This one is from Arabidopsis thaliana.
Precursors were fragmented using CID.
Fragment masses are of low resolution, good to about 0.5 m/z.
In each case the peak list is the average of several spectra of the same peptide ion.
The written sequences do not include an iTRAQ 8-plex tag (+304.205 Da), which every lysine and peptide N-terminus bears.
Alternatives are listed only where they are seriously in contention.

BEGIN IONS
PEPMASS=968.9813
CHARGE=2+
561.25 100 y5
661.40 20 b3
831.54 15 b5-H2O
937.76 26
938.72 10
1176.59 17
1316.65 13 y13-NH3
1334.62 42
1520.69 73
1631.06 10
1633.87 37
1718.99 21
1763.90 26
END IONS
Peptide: IWGTSPDSIDAAEDR
Estimated probability: 60%
Lower-ranked matches: another sequence or form 40%